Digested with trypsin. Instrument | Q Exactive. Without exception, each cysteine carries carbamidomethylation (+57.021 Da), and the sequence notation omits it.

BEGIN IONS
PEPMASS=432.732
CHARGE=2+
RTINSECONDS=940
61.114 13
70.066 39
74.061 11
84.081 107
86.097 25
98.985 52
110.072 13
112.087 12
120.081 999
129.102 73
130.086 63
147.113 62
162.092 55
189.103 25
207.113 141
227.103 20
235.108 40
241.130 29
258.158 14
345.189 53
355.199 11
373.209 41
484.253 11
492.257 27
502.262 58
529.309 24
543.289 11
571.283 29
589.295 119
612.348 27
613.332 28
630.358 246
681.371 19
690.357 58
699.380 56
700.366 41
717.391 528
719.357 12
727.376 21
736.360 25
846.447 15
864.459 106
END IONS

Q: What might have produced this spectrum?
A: FSTRPEK
Assignment confidence: firm

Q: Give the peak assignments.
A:
147.113 → y1
373.209 → y3
529.309 → y4
630.358 → y5
717.391 → y6
235.108 → b2
492.257 → b4
129.102 → y1-H2O
130.086 → y1-NH3
355.199 → y3-H2O
612.348 → y5-H2O
613.332 → y5-NH3
699.380 → y6-H2O
700.366 → y6-NH3
207.113 → a2
864.459 → precursor
227.103 → int PE
258.158 → int TR
345.189 → int STR
484.253 → int TRPE
70.066 → immonium P
74.061 → immonium T
84.081 → immonium K-NH3
112.087 → immonium R-NH3
120.081 → immonium F